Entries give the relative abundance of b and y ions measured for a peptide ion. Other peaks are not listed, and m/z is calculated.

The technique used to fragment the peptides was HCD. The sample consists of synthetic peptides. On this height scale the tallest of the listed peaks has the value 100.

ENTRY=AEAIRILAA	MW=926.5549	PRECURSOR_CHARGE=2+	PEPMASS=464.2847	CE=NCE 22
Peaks
mz: 161.09, int: 35 "y(2)" | mz: 201.09, int: 55 "b(2)" |
mz: 271.16, int: 1 "b(5)++" | mz: 272.12, int: 15 "b(3)" |
mz: 274.18, int: 3 "y(3)" | mz: 327.70, int: 6 "b(6)++" |
mz: 364.24, int: 3 "y(7)++" | mz: 384.24, int: 13 "b(7)++" |
mz: 385.21, int: 2 "b(4)" | mz: 387.26, int: 2 "y(4)" |
mz: 419.76, int: 24 "b(8)++" | mz: 428.77, int: 2 "y(8)++" |
mz: 541.31, int: 7 "b(5)" | mz: 543.36, int: 13 "y(5)" |
mz: 654.39, int: 19 "b(6)" | mz: 656.45, int: 19 "y(6)" |
mz: 727.48, int: 100 "y(7)" | mz: 767.48, int: 55 "b(7)" |
mz: 838.51, int: 17 "b(8)" | mz: 856.53, int: 4 "y(8)"

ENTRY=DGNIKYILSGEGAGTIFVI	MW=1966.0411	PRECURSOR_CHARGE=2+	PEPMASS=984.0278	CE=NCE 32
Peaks
mz: 132.10, int: 9 "y(1)" | mz: 173.06, int: 7 "b(2)" |
mz: 231.17, int: 59 "y(2)" | mz: 287.10, int: 100 "b(3)" |
mz: 378.24, int: 14 "y(3)" | mz: 400.18, int: 57 "b(4)" |
mz: 528.28, int: 14 "b(5)" | mz: 595.81, int: 22 "b(11)++" |
mz: 624.32, int: 71 "b(12)++" | mz: 659.84, int: 47 "b(13)++" |
mz: 688.35, int: 23 "b(14)++" | mz: 691.34, int: 57 "b(6)" |
mz: 738.87, int: 29 "b(15)++" | mz: 804.43, int: 85 "b(7)" |
mz: 906.49, int: 6 "y(9)" | mz: 917.51, int: 95 "b(8)" |
mz: 1004.54, int: 35 "b(9)" | mz: 1061.56, int: 13 "b(10)" |
mz: 1190.61, int: 38 "b(11)" | mz: 1247.63, int: 11 "b(12)" |
mz: 1318.66, int: 12 "b(13)" | mz: 1476.73, int: 6 "b(15)"

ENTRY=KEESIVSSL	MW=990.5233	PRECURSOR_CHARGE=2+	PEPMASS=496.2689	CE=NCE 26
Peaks
mz: 132.10, int: 40 "y(1)" | mz: 219.13, int: 100 "y(2)" |
mz: 258.14, int: 2 "b(2)" | mz: 294.16, int: 1 "b(5)++" |
mz: 306.17, int: 21 "y(3)" | mz: 343.69, int: 8 "b(6)++" |
mz: 405.23, int: 5 "y(4)" | mz: 474.22, int: 3 "b(4)" |
mz: 518.32, int: 1 "y(5)" | mz: 587.30, int: 35 "b(5)" |
mz: 605.35, int: 1 "y(6)" | mz: 686.37, int: 57 "b(6)" |
mz: 734.39, int: 1 "y(7)" | mz: 773.40, int: 46 "b(7)" |
mz: 860.44, int: 29 "b(8)"

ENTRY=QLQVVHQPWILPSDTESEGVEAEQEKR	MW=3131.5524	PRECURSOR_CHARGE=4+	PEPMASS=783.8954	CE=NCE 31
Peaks
mz: 175.12, int: 6 "y(1)" | mz: 242.15, int: 7 "b(2)" |
mz: 303.21, int: 7 "y(2)" | mz: 345.18, int: 1 "y(5)++" |
mz: 370.21, int: 3 "b(3)" | mz: 380.70, int: 1 "y(6)++" |
mz: 417.24, int: 3 "b(7)++" | mz: 432.26, int: 2 "y(3)" |
mz: 445.22, int: 1 "y(7)++" | mz: 465.76, int: 2 "b(8)++" |
mz: 469.28, int: 2 "b(4)" | mz: 494.76, int: 2 "y(8)++" |
mz: 523.27, int: 3 "y(9)++" | mz: 558.80, int: 9 "b(9)++" |
mz: 560.32, int: 7 "y(4)" | mz: 587.79, int: 1 "y(10)++" |
mz: 597.61, int: 20 "y(16)+++" | mz: 615.34, int: 5 "b(10)++" |
mz: 631.30, int: 4 "y(11)++" | mz: 635.30, int: 5 "y(17)+++" |
mz: 671.89, int: 1 "b(11)++" | mz: 689.36, int: 7 "y(5)" |
mz: 695.83, int: 2 "y(12)++" | mz: 705.40, int: 5 "b(6)" |
mz: 746.35, int: 7 "y(13)++" | mz: 760.39, int: 13 "y(6)" |
mz: 767.37, int: 2 "y(20)+++" | mz: 803.86, int: 7 "y(14)++" |
mz: 833.46, int: 8 "b(7)" | mz: 847.38, int: 12 "y(15)++" |
mz: 855.75, int: 1 "y(22)+++" | mz: 889.44, int: 19 "y(7)" |
mz: 895.91, int: 100 "y(16)++" | mz: 952.45, int: 23 "y(17)++" |
mz: 964.48, int: 2 "y(25)+++" | mz: 988.51, int: 6 "y(8)" |
mz: 1008.99, int: 6 "y(18)++" | mz: 1045.53, int: 16 "y(9)" |
mz: 1116.59, int: 4 "b(9)" | mz: 1150.56, int: 6 "y(20)++" |
mz: 1174.57, int: 5 "y(10)" | mz: 1229.68, int: 4 "b(10)" |
mz: 1261.60, int: 9 "y(11)" | mz: 1342.76, int: 2 "b(11)" |
mz: 1390.64, int: 3 "y(12)" | mz: 1491.69, int: 2 "y(13)" |
mz: 1790.80, int: 1 "y(16)"

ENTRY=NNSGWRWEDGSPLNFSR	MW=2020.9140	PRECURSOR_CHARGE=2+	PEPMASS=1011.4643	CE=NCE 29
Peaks
mz: 175.12, int: 12 "y(1)" | mz: 229.09, int: 3 "b(2)" |
mz: 262.15, int: 3 "y(2)" | mz: 316.13, int: 3 "b(3)" |
mz: 409.22, int: 3 "y(3)" | mz: 715.33, int: 7 "b(6)" |
mz: 732.35, int: 3 "y(12)++" | mz: 733.40, int: 11 "y(6)" |
mz: 877.45, int: 100 "y(8)" | mz: 897.42, int: 4 "y(15)++" |
mz: 992.48, int: 12 "y(9)" | mz: 1030.45, int: 5 "b(8)" |
mz: 1121.52, int: 6 "y(10)" | mz: 1145.48, int: 76 "b(9)" |
mz: 1289.53, int: 12 "b(11)" | mz: 1307.60, int: 10 "y(11)" |
mz: 1613.71, int: 2 "b(14)" | mz: 1847.81, int: 2 "b(16)"

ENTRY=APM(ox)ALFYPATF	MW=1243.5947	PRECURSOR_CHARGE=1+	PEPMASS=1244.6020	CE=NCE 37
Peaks
mz: 166.09, int: 3 "y(1)" | mz: 169.10, int: 14 "b(2)" |
mz: 267.13, int: 10 "y(2)" | mz: 316.13, int: 100 "b(3)" |
mz: 338.17, int: 1 "y(3)" | mz: 387.17, int: 52 "b(4)" |
mz: 435.22, int: 9 "y(4)" | mz: 500.25, int: 19 "b(5)" |
mz: 598.29, int: 3 "y(5)" | mz: 647.32, int: 5 "b(6)" |
mz: 810.39, int: 1 "b(7)"

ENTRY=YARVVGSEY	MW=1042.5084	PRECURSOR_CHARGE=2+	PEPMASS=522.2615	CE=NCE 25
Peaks
mz: 182.08, int: 66 "y(1)" | mz: 235.11, int: 3 "b(2)" |
mz: 295.18, int: 1 "b(5)++" | mz: 311.12, int: 5 "y(2)" |
mz: 323.69, int: 1 "b(6)++" | mz: 367.20, int: 3 "b(7)++" |
mz: 391.21, int: 4 "b(3)" | mz: 398.16, int: 2 "y(3)" |
mz: 431.72, int: 10 "b(8)++" | mz: 455.18, int: 4 "y(4)" |
mz: 490.28, int: 6 "b(4)" | mz: 554.25, int: 2 "y(5)" |
mz: 589.35, int: 28 "b(5)" | mz: 646.37, int: 14 "b(6)" |
mz: 653.31, int: 1 "y(6)" | mz: 733.40, int: 30 "b(7)" |
mz: 809.42, int: 6 "y(7)" | mz: 862.44, int: 100 "b(8)" |
mz: 880.45, int: 3 "y(8)"

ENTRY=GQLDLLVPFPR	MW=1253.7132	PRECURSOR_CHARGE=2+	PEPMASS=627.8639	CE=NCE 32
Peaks
mz: 175.12, int: 2 "y(1)" | mz: 186.09, int: 57 "b(2)" |
mz: 272.17, int: 8 "y(2)" | mz: 299.17, int: 11 "b(3)" |
mz: 414.20, int: 11 "b(4)" | mz: 419.24, int: 3 "y(3)" |
mz: 516.29, int: 100 "y(4)" | mz: 527.28, int: 9 "b(5)" |
mz: 615.36, int: 53 "y(5)" | mz: 640.37, int: 6 "b(6)" |
mz: 728.45, int: 47 "y(6)" | mz: 739.43, int: 3 "b(7)" |
mz: 841.53, int: 23 "y(7)" | mz: 956.56, int: 41 "y(8)" |
mz: 1069.64, int: 28 "y(9)"

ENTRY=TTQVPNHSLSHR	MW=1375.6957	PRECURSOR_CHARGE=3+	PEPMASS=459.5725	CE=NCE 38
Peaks
mz: 175.12, int: 100 "y(1)" | mz: 312.18, int: 27 "y(2)" |
mz: 368.70, int: 21 "y(6)++" | mz: 399.21, int: 16 "y(3)" |
mz: 425.72, int: 34 "y(7)++" | mz: 474.24, int: 59 "y(8)++" |
mz: 512.29, int: 31 "y(4)" | mz: 523.78, int: 17 "y(9)++" |
mz: 599.33, int: 61 "y(5)" | mz: 736.38, int: 40 "y(6)" |
mz: 850.43, int: 21 "y(7)" | mz: 947.48, int: 51 "y(8)"

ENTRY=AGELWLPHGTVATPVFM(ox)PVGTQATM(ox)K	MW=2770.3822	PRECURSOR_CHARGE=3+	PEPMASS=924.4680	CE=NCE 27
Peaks
mz: 129.07, int: 1 "b(2)" | mz: 147.11, int: 2 "y(1)" |
mz: 258.11, int: 8 "b(3)" | mz: 294.15, int: 4 "y(2)" |
mz: 371.19, int: 7 "b(4)" | mz: 395.20, int: 5 "y(3)" |
mz: 466.23, int: 5 "y(4)" | mz: 474.74, int: 25 "y(9)++" |
mz: 548.26, int: 12 "y(10)++" | mz: 557.27, int: 6 "b(5)" |
mz: 594.29, int: 3 "y(5)" | mz: 616.82, int: 3 "b(12)++" |
mz: 621.80, int: 7 "y(11)++" | mz: 667.35, int: 6 "b(13)++" |
mz: 670.36, int: 11 "b(6)" | mz: 695.34, int: 4 "y(6)" |
mz: 715.88, int: 6 "b(14)++" | mz: 719.86, int: 29 "y(13)++" |
mz: 752.36, int: 20 "y(7)" | mz: 765.41, int: 9 "b(15)++" |
mz: 770.38, int: 5 "y(14)++" | mz: 838.94, int: 9 "b(16)++" |
mz: 851.43, int: 6 "y(8)" | mz: 904.47, int: 4 "b(8)" |
mz: 912.46, int: 11 "b(17)++" | mz: 948.48, int: 100 "y(9)" |
mz: 961.49, int: 3 "b(9)" | mz: 1003.00, int: 3 "y(19)++" |
mz: 1051.52, int: 6 "y(20)++" | mz: 1062.54, int: 3 "b(10)" |
mz: 1095.52, int: 16 "y(10)" | mz: 1108.07, int: 2 "y(21)++" |
mz: 1161.61, int: 6 "b(11)" | mz: 1232.64, int: 9 "b(12)" |
mz: 1242.59, int: 11 "y(11)" | mz: 1333.69, int: 31 "b(13)" |
mz: 1341.65, int: 2 "y(12)" | mz: 1438.71, int: 6 "y(13)" |
mz: 1529.81, int: 14 "b(15)" | mz: 1676.88, int: 4 "b(16)" |
mz: 1823.91, int: 6 "b(17)"

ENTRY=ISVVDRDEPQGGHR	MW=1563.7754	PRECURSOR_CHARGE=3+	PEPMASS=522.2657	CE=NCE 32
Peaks
mz: 175.12, int: 8 "y(1)" | mz: 201.12, int: 12 "b(2)" |
mz: 312.18, int: 2 "y(2)" | mz: 326.17, int: 8 "y(6)++" |
mz: 426.22, int: 12 "y(4)" | mz: 526.26, int: 9 "y(9)++" |
mz: 554.28, int: 3 "y(5)" | mz: 583.77, int: 14 "y(10)++" |
mz: 627.31, int: 3 "b(12)++" | mz: 633.30, int: 44 "y(11)++" |
mz: 651.33, int: 7 "y(6)" | mz: 682.84, int: 54 "y(12)++" |
mz: 726.35, int: 100 "y(13)++" | mz: 895.40, int: 4 "y(8)" |
mz: 914.46, int: 6 "b(8)"

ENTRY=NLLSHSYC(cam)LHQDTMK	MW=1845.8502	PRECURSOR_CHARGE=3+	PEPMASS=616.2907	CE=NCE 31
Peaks
mz: 147.11, int: 67 "y(1)" | mz: 228.13, int: 69 "b(2)" |
mz: 278.15, int: 6 "y(2)" | mz: 341.22, int: 33 "b(3)" |
mz: 379.20, int: 28 "y(3)" | mz: 380.18, int: 11 "y(6)++" |
mz: 598.27, int: 11 "y(9)++" | mz: 622.29, int: 21 "y(5)" |
mz: 641.78, int: 24 "y(10)++" | mz: 710.31, int: 61 "y(11)++" |
mz: 753.83, int: 86 "y(12)++" | mz: 759.35, int: 29 "y(6)" |
mz: 810.37, int: 100 "y(13)++" | mz: 1032.46, int: 12 "y(8)" |
mz: 1195.52, int: 11 "y(9)" | mz: 1282.56, int: 34 "y(10)"

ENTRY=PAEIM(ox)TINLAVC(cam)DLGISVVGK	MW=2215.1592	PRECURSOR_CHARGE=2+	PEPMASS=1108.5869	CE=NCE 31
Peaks
mz: 147.11, int: 6 "y(1)" | mz: 169.10, int: 30 "b(2)" |
mz: 204.13, int: 36 "y(2)" | mz: 298.14, int: 100 "b(3)" |
mz: 303.20, int: 38 "y(3)" | mz: 402.27, int: 14 "y(4)" |
mz: 411.22, int: 47 "b(4)" | mz: 489.30, int: 57 "y(5)" |
mz: 558.26, int: 20 "b(5)" | mz: 659.31, int: 22 "b(6)" |
mz: 659.41, int: 29 "y(7)" | mz: 772.49, int: 22 "y(8)" |
mz: 886.43, int: 19 "b(8)" | mz: 887.52, int: 6 "y(9)" |
mz: 999.52, int: 26 "b(9)" | mz: 1047.55, int: 32 "y(10)" |
mz: 1070.56, int: 10 "b(10)" | mz: 1146.62, int: 29 "y(11)" |
mz: 1169.62, int: 17 "b(11)" | mz: 1217.66, int: 50 "y(12)" |
mz: 1330.74, int: 23 "y(13)" | mz: 1444.78, int: 43 "y(14)" |
mz: 1557.87, int: 7 "y(15)" | mz: 1658.91, int: 9 "y(16)"

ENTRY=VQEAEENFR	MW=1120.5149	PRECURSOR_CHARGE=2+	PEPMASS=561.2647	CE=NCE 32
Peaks
mz: 175.12, int: 4 "y(1)" | mz: 228.13, int: 32 "b(2)" |
mz: 322.19, int: 4 "y(2)" | mz: 357.18, int: 7 "b(3)" |
mz: 383.18, int: 1 "y(6)++" | mz: 428.21, int: 1 "b(4)" |
mz: 436.23, int: 9 "y(3)" | mz: 511.73, int: 1 "y(8)++" |
mz: 565.27, int: 17 "y(4)" | mz: 694.32, int: 18 "y(5)" |
mz: 765.35, int: 41 "y(6)" | mz: 894.40, int: 100 "y(7)" |
mz: 1022.45, int: 6 "y(8)"